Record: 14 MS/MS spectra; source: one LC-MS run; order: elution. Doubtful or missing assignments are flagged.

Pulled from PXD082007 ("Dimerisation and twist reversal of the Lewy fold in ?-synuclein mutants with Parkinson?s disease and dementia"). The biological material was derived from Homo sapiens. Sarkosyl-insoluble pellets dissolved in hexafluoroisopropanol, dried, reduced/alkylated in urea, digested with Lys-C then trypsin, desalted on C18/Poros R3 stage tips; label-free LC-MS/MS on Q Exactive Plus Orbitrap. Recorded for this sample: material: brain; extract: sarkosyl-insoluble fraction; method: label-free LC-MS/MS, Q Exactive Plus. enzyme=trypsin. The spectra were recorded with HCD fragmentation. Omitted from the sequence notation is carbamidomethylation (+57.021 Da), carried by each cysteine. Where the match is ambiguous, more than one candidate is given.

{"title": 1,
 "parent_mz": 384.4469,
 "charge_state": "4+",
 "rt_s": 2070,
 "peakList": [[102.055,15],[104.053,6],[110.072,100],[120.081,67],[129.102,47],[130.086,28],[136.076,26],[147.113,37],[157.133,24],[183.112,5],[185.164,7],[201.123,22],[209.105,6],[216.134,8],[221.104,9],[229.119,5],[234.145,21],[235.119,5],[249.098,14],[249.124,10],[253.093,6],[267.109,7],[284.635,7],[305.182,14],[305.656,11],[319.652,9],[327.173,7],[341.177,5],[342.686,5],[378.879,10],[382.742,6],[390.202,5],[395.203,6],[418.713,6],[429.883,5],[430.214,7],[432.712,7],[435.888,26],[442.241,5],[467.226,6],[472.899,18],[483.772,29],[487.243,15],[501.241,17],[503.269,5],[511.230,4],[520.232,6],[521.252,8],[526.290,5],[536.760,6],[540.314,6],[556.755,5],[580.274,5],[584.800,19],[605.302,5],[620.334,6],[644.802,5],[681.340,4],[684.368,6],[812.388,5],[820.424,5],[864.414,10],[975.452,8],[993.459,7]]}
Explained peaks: 110.072 is immonium H, 129.102 is y1-H2O, 147.113 is y1, 130.086 is y1-NH3, 136.076 is immonium Y, 435.888 is y10^3+, 201.123 is a2, 234.145 is y2, 584.800 is y9^2+, 102.055 is immonium E, 305.182 is y3, 249.098 is internal EH-H2O, 216.134 is y2-H2O, 267.109 is internal EH, 209.105 is internal HA, 104.053 is immonium M, 229.119 is b2, 605.302 is y5, 442.241 is y4, 503.269 is y8^2+, 390.202 is y9^3+, 511.230 is b4-H2O
Candidate peptides:
1. VEHYRIMYHASK via the M+1 peak	confident, 99%
Mods: none | Neutral mass: 1533.758 Da (M+1 peak)

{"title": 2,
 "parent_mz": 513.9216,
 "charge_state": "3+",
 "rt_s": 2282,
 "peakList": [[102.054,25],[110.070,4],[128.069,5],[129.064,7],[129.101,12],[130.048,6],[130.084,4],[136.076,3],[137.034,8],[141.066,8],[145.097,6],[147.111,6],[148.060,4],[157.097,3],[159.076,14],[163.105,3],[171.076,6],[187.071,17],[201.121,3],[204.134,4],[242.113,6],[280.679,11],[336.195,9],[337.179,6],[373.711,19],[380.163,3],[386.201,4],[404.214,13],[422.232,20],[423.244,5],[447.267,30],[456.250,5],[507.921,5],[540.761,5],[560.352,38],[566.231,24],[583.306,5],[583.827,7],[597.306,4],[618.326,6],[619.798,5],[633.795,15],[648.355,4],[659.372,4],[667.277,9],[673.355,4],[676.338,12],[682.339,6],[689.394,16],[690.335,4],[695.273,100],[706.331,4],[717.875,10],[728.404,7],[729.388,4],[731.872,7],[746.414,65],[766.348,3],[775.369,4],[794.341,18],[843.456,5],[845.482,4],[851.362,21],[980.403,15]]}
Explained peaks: none
Candidate peptides: none found
Neutral mass: 1538.743 Da

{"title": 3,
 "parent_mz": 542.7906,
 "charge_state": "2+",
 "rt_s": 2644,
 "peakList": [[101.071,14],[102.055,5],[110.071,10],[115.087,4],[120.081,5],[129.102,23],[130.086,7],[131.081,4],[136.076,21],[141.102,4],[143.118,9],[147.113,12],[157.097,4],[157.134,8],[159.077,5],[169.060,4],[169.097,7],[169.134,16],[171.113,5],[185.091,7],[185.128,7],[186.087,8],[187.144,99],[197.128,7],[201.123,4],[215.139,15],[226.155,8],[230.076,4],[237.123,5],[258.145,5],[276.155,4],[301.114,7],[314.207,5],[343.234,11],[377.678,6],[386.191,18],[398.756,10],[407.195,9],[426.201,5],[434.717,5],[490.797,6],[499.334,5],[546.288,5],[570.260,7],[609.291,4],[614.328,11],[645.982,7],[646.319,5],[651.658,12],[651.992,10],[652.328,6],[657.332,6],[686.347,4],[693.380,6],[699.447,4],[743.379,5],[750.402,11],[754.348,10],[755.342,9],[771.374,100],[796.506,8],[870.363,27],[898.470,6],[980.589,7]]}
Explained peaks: 771.374 is b7, 386.191 is b7^2+, 754.348 is b7-NH3, 377.678 is b7-NH3^2+, 657.332 is b6, 743.379 is a7, 434.717 is b8^2+, 159.077 is b2, 426.201 is b8-NH3^2+, 314.207 is y3, 131.081 is a2
Candidate peptides:
1. SAIRDNNPVV	possible, 45%
Neutral mass: 1083.567 Da

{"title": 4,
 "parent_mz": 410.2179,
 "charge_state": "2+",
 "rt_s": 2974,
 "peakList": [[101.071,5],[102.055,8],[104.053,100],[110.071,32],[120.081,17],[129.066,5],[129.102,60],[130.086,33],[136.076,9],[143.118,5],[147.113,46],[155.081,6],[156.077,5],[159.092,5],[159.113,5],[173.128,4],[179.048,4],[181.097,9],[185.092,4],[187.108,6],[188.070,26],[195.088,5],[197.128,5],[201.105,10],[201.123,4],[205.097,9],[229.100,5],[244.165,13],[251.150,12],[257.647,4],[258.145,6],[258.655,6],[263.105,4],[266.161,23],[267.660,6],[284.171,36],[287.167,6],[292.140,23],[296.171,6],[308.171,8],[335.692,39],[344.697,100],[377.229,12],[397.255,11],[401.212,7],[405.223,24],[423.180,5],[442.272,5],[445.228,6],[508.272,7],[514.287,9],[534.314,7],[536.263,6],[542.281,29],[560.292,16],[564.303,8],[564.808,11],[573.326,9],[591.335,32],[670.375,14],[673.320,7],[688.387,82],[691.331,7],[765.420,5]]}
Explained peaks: 104.053 is immonium M, 344.697 is y6^2+, 688.387 is y6, 129.102 is y1-H2O, 147.113 is y1, 284.171 is y2, 130.086 is y1-NH3, 110.071 is immonium H, 591.335 is y5, 542.281 is internal PGHIH, 405.223 is internal PGHI, 292.140 is internal PGH, 266.161 is y2-H2O, 251.150 is internal HI, 397.255 is y3, 201.105 is a2, 308.171 is internal GHI, 534.314 is y4, 673.320 is b6, 508.272 is a5, 401.212 is prec-H2O^2+, 267.660 is y4^2+, 445.228 is internal GHIH, 536.263 is b5, 296.171 is y5^2+, 155.081 is internal PG, 229.100 is b2, 195.088 is internal GH, 423.180 is b4
Candidate peptides:
1. MPGHIHK	confident, 99%
Mods: none | Neutral mass: 818.421 Da | Termini: one end was not made by the enzyme

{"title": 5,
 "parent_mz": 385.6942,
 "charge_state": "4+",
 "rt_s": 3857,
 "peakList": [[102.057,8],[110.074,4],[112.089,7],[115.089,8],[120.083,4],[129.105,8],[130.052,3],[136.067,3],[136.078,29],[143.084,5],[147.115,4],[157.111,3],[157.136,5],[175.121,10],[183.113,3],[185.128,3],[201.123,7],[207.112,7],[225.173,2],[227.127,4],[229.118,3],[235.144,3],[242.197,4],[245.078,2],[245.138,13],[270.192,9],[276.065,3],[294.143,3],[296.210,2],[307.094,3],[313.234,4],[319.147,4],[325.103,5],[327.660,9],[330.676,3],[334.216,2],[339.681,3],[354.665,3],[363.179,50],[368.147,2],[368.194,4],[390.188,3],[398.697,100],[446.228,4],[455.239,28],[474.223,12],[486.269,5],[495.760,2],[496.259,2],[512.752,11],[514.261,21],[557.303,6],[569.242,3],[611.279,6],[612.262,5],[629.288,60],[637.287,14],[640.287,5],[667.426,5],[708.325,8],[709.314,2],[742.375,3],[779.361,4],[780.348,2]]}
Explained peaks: 398.697 is y6^2+, 629.288 is b5, 363.179 is y5^2+, 455.239 is y7^2+, 514.261 is b4, 637.287 is y4-NH3, 474.223 is y3-NH3, 512.752 is y8^2+, 175.121 is y1, 270.192 is b2, 327.660 is y4^2+, 708.325 is y5-NH3, 201.123 is internal LD-CO, 611.279 is b5-H2O, 486.269 is a4, 612.262 is b5-NH3, 319.147 is y4-NH3^2+, 779.361 is y6-NH3, 242.197 is a2, 368.194 is b3-NH3, 742.375 is b6, 185.128 is internal LA, 354.665 is y5-NH3^2+, 229.118 is internal LD, 390.188 is y6-NH3^2+, 245.078 is internal DE
Candidate peptides:
1. RLDEDLAAYCRR via the M+2 peak	confident, 99%
Mods: only the fixed ones | Neutral mass: 1538.748 Da (M+2 peak)

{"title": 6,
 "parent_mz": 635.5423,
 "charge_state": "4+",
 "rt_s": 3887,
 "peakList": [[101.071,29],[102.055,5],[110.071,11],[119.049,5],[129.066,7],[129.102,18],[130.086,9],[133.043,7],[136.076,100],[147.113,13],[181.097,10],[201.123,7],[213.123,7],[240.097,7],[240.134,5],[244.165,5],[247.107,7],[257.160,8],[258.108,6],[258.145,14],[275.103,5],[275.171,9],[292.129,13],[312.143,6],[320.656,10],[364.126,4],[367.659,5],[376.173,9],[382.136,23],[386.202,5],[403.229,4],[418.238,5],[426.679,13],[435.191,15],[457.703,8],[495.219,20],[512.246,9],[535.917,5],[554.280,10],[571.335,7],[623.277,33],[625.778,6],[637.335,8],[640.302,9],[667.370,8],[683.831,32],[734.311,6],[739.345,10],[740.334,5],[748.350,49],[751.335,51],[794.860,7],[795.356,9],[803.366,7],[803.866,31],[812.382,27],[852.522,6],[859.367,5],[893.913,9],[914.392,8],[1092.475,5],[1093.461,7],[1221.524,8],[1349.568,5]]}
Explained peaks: 136.076 is immonium Y, 751.335 is b6, 748.350 is y12^2+, 623.277 is b5, 683.831 is y11^2+, 803.866 is y13-NH3^2+, 101.071 is immonium Q, 812.382 is y13^2+, 382.136 is b3, 495.219 is b4, 129.102 is y1-H2O, 258.145 is y2-NH3, 147.113 is y1, 292.129 is internal QY, 110.071 is immonium H, 739.345 is y12-H2O^2+, 554.280 is y9^2+, 376.173 is b6^2+, 130.086 is y1-NH3, 275.171 is y2, 893.913 is y14^2+, 257.160 is y2-H2O, 914.392 is b7, 457.703 is b7^2+, 637.335 is y5, 133.043 is immonium C(cam), 240.097 is internal QE-H2O, 803.366 is y13-H2O^2+, 625.778 is y10-NH3^2+, 258.108 is internal QE, 312.143 is b5^2+, 734.311 is b6-NH3, 102.055 is immonium E, 367.659 is b6-NH3^2+, 386.202 is y3-NH3, 364.126 is b3-H2O, 403.229 is y3
Candidate peptides:
1. DEHLQQYQEVCAQRDAYQQK via the M+2 peak	confident, 99%
Mods: only the fixed ones | Neutral mass: 2538.140 Da (M+2 peak)

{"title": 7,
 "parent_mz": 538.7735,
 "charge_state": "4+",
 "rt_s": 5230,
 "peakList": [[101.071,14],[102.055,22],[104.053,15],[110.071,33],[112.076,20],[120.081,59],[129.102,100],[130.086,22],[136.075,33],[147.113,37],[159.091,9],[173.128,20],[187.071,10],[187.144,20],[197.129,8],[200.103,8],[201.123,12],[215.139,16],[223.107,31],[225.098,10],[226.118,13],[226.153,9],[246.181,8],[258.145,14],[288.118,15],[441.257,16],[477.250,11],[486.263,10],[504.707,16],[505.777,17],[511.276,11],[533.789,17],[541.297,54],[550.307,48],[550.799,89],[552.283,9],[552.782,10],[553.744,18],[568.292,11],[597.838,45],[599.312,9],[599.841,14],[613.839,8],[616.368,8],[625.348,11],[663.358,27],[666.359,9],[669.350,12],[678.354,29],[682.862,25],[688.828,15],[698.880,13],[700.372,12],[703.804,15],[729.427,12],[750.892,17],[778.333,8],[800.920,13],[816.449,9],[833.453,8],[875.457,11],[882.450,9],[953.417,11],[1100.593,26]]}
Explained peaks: 129.102 is y1-H2O, 120.081 is immonium F, 541.297 is y9^2+, 597.838 is y10^2+, 147.113 is y1, 136.075 is immonium Y, 110.071 is immonium H, 663.358 is y11^2+, 102.055 is immonium E, 130.086 is y1-NH3, 505.777 is y8^2+, 441.257 is y7^2+, 104.053 is immonium M, 288.118 is internal AES, 101.071 is immonium Q, 800.920 is y14^2+, 698.880 is y12^2+, 882.450 is y15^2+, 200.103 is b2
Candidate peptides:
1. AQTSYGFAMLAESPHTRRK via the M+1 peak	confident, 99%
Mods: none | Neutral mass: 2151.065 Da (M+1 peak)

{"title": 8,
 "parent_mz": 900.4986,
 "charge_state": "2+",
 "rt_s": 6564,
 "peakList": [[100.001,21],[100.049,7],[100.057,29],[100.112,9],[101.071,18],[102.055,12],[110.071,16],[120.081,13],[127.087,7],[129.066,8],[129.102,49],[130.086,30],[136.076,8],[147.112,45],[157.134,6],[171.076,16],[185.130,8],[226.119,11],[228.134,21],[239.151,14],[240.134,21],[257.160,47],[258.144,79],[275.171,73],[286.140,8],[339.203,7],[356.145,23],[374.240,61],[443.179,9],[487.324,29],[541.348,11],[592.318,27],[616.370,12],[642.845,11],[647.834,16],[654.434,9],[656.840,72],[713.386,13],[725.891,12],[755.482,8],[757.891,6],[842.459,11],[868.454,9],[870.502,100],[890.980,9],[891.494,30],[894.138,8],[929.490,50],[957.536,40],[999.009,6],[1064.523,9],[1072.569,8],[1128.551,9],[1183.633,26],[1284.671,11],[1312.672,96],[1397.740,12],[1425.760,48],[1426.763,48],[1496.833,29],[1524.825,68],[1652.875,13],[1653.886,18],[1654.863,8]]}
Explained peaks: 870.502 is b8, 1312.672 is b12, 258.144 is y2-NH3, 275.171 is y2, 656.840 is b12^2+, 1524.825 is b14, 374.240 is y3, 929.490 is y8, 129.102 is y1-H2O, 1426.763 is b13 13C, 1425.760 is b13, 257.160 is y2-H2O, 147.112 is y1, 957.536 is b9, 130.086 is y1-NH3, 891.494 is prec-NH3^2+, 487.324 is y4, 1496.833 is a14, 592.318 is b11^2+, 1183.633 is b11, 356.145 is internal PEE, 228.134 is internal VQ, 101.071 is immonium Q, 1653.886 is b15 13C, 647.834 is b12-H2O^2+, 713.386 is b13^2+, 1652.875 is b15, 1397.740 is y12-NH3, 102.055 is immonium E, 616.370 is y5, 842.459 is y7, 1284.671 is a12, 541.348 is b5, 443.179 is internal SPEE, 654.434 is b6, 1128.551 is y10-NH3, 185.130 is b2, 755.482 is b7, 157.134 is a2
Candidate peptides:
1. LATVRITDSPEEIVQK via the M+1 peak	confident, 99%
Mods: none | Neutral mass: 1798.983 Da (M+1 peak)

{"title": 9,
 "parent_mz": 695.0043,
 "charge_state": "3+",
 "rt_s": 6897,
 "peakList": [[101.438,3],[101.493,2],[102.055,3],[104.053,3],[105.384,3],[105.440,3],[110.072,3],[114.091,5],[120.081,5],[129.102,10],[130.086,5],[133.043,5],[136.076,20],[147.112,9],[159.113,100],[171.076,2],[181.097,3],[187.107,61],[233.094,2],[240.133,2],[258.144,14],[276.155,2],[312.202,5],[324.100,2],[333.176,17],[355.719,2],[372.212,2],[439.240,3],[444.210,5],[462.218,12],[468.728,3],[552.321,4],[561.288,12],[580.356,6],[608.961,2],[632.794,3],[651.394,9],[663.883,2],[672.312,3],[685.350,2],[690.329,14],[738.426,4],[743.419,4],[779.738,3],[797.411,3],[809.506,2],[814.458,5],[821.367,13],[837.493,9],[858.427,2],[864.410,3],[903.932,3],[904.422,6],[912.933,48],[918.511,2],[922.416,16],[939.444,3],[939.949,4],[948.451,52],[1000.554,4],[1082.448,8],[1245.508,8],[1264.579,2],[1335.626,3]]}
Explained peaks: 159.113 is a2, 187.107 is b2, 948.451 is y16^2+, 912.933 is y15^2+, 136.076 is immonium Y, 333.176 is y3, 922.416 is y8, 690.329 is y6, 258.144 is b3, 821.367 is y7, 561.288 is y5, 462.218 is y4, 129.102 is y1-H2O, 147.112 is y1, 837.493 is b8, 1082.448 is y9, 1245.508 is y10, 580.356 is internal PNRIV, 130.086 is y1-NH3, 133.043 is immonium C(cam), 444.210 is y4-H2O, 1000.554 is b9, 743.419 is internal PNRIVY, 939.949 is y16-H2O^2+ 13C, 738.426 is b7, 672.312 is y6-H2O, 439.240 is internal APNR, 939.444 is y16-H2O^2+, 864.410 is y14^2+, 903.932 is b16^2+, 102.055 is immonium E, 104.053 is immonium M, 324.100 is internal YC, 276.155 is y2, 240.133 is b3-H2O, 608.961 is y15^3+, 233.094 is internal TM
Candidate peptides:
1. SVAPNRIVYCTMEVEGEK via the M+1 peak	confident, 99%
Mods: only the fixed ones | Neutral mass: 2081.991 Da (M+1 peak)

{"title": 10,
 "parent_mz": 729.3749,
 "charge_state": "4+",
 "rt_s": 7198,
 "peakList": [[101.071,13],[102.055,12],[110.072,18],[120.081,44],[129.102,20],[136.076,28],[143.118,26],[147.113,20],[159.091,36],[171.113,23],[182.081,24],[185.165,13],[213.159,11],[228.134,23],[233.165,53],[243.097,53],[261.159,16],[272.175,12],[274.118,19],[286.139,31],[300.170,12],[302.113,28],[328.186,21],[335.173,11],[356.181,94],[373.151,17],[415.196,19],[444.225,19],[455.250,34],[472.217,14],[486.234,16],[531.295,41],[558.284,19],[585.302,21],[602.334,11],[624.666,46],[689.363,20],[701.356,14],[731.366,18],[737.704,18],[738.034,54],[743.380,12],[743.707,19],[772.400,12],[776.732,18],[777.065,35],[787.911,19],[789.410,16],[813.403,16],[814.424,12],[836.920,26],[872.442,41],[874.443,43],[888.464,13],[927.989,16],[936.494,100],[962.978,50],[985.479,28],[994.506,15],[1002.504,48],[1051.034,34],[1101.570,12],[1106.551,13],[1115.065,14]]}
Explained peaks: 936.494 is y17^2+, 624.666 is y17^3+, 777.065 is y21^3+ 13C, 1051.034 is y19^2+, 286.139 is b3, 143.118 is a2, 171.113 is b2, 585.302 is b5, 147.113 is y1, 129.102 is y1-H2O, 743.707 is y20^3+, 444.225 is a4, 415.196 is internal DWL, 787.911 is y14^2+, 731.366 is y13^2+, 776.732 is y21^3+, 110.072 is immonium H, 373.151 is internal ADW, 927.989 is y17-NH3^2+, 486.234 is internal ADWL, 472.217 is b4, 1115.065 is y20^2+, 101.071 is immonium Q, 1106.551 is y20-NH3^2+, 743.380 is y6
Candidate peptides:
1. VADWLVQNDPSLLHRVGPGDDRHSTK via the M+2 peak	probable, 90%
Mods: none | Neutral mass: 2913.470 Da (M+2 peak)

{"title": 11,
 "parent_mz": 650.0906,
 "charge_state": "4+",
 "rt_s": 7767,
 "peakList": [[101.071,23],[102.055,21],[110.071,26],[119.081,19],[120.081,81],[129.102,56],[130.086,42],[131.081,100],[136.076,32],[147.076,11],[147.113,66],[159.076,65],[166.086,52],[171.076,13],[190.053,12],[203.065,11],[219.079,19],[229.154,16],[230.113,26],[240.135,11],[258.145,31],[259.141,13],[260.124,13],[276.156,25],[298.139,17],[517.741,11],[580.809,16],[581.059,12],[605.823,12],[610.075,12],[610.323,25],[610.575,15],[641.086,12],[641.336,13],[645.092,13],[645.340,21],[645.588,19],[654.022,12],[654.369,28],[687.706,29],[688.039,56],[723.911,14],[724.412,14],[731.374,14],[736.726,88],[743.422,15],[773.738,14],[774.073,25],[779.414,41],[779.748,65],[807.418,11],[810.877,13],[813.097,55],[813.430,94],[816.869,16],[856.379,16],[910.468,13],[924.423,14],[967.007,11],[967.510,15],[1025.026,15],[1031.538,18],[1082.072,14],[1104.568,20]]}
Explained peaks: 131.081 is a2, 813.430 is y21^3+ 13C, 736.726 is y19^3+, 120.081 is immonium F, 147.113 is y1, 779.748 is y20^3+ 13C, 159.076 is b2, 688.039 is y18^3+ 13C, 129.102 is y1-H2O, 813.097 is y21^3+, 130.086 is y1-NH3, 779.414 is y20^3+, 136.076 is immonium Y, 258.145 is y2-H2O, 687.706 is y18^3+, 230.113 is internal TQ, 110.071 is immonium H, 276.156 is y2, 774.073 is b21^3+, 610.323 is y21^4+ 13C, 101.071 is immonium Q, 102.055 is immonium E, 645.340 is prec-NH3^4+, 645.588 is prec-NH3^4+ 13C, 610.575 is y21^4+ 13C2, 724.412 is y13^2+ 13C, 723.911 is y13^2+, 260.124 is b3, 645.092 is prec-H2O^4+, 610.075 is y21^4+, 654.022 is y17^3+
Candidate peptides:
1. SATQFTGRYHYLGGRFVPPALEK via the M+2 peak	probable, 85%
Mods: none | Neutral mass: 2596.333 Da (M+2 peak)

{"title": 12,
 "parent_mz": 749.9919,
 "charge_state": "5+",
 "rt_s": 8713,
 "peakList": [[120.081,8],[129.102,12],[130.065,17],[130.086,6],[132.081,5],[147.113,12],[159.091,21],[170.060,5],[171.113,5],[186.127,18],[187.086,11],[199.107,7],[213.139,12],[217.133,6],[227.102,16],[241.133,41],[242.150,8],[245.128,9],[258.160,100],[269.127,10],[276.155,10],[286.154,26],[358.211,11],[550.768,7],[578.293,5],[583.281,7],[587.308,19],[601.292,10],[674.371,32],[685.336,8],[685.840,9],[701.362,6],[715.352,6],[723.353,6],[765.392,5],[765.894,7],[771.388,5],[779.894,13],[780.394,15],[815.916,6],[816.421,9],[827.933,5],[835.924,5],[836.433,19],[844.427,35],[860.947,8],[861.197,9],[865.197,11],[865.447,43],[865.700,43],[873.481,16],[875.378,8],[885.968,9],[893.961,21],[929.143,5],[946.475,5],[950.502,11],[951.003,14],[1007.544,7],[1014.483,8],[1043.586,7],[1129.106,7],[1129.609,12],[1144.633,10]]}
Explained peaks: 258.160 is a2, 844.427 is y15^2+, 674.371 is y6, 286.154 is b2, 159.091 is immonium W, 893.961 is y16^2+, 587.308 is y10^2+, 951.003 is y17^2+ 13C, 129.102 is y1-H2O, 147.113 is y1, 1129.609 is y20^2+ 13C, 358.211 is internal PFL, 950.502 is y17^2+, 276.155 is y2, 816.421 is y14^2+ 13C, 120.081 is immonium F, 1129.106 is y20^2+, 765.894 is y13^2+ 13C, 715.352 is internal PEITHH, 130.086 is y1-NH3, 815.916 is y14^2+, 701.362 is y12^2+, 765.392 is y13^2+, 771.388 is y7-H2O, 578.293 is internal PEITH
Candidate peptides:
1. WVPEITHHCPKTPFLLVGTQIDLRDDPSTIEK via the M+3 peak	probable, 90%
Mods: only the fixed ones | Neutral mass: 3744.923 Da (M+3 peak)

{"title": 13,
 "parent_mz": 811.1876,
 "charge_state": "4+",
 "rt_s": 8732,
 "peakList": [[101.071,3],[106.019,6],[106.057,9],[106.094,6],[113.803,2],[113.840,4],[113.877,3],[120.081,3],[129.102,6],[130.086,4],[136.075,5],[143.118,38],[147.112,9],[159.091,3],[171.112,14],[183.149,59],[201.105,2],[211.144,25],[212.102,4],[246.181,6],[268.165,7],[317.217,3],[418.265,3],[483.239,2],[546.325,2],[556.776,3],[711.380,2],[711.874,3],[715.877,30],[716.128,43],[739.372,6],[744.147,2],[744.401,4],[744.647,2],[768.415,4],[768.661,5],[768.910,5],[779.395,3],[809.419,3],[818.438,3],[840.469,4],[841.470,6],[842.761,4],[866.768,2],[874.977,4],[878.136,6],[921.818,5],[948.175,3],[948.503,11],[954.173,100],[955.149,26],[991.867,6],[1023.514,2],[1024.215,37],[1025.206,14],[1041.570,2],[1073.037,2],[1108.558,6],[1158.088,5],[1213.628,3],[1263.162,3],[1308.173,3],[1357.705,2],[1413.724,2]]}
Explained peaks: 954.173 is y25^3+, 183.149 is internal PL-CO, 143.118 is a2, 1024.215 is y27^3+, 211.144 is internal PL, 171.112 is b2, 948.503 is y17^2+, 147.112 is y1, 268.165 is b3, 878.136 is y23^3+, 991.867 is y26^3+, 129.102 is y1-H2O, 246.181 is y2, 768.661 is y27^4+ 13C, 921.818 is y24^3+, 136.075 is immonium Y, 768.910 is y27^4+ 13C2, 130.086 is y1-NH3, 768.415 is y27^4+, 874.977 is y16^2+, 744.401 is y26^4+ 13C, 418.265 is y4, 120.081 is immonium F, 1263.162 is b22^2+, 818.438 is y15^2+, 1213.628 is b21^2+, 101.071 is immonium Q, 317.217 is y3, 809.419 is b21^3+, 159.091 is immonium W, 744.647 is y26^4+ 13C2, 546.325 is y5, 744.147 is y26^4+
Candidate peptides:
1. AVPLPMTVRGHWFLSPRTEYSVAVQTAVK via the M+1 peak	confident, 99%
Mods: none | Neutral mass: 3240.721 Da (M+1 peak)

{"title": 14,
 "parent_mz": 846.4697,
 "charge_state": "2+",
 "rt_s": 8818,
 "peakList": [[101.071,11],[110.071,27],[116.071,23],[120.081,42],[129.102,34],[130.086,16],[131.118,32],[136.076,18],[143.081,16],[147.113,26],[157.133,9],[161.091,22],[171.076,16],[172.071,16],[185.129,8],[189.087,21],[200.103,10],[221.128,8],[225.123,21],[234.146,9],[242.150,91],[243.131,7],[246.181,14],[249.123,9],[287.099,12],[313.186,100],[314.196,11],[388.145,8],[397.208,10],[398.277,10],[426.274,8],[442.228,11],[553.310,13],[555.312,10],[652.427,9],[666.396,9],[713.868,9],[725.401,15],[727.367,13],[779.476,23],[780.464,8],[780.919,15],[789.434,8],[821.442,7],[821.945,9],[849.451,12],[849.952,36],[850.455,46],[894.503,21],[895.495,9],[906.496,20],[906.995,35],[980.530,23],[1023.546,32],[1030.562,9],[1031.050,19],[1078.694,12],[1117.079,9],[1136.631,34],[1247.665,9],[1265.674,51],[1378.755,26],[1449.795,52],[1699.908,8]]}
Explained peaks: 313.186 is b3, 242.150 is b2, 1449.795 is y12, 1265.674 is y10, 129.102 is y1-H2O, 1136.631 is y9, 1023.546 is y8, 147.113 is y1, 1378.755 is y11, 779.476 is y6, 894.503 is y7, 225.123 is b2-NH3, 136.076 is immonium Y, 130.086 is y1-NH3, 725.401 is y12^2+, 780.919 is y13-NH3^2+, 553.310 is y4, 101.071 is immonium Q, 442.228 is internal QAIE, 555.312 is b5, 200.103 is internal QA, 397.208 is y3, 398.277 is a4, 234.146 is y2, 1247.665 is y10-H2O, 666.396 is y5, 157.133 is internal AI-CO, 426.274 is b4, 789.434 is y13^2+, 185.129 is internal AI
Candidate peptides:
1. IQAIELEDLLRYSK via the M+1 peak	confident, 99%
Mods: none | Neutral mass: 1690.925 Da (M+1 peak)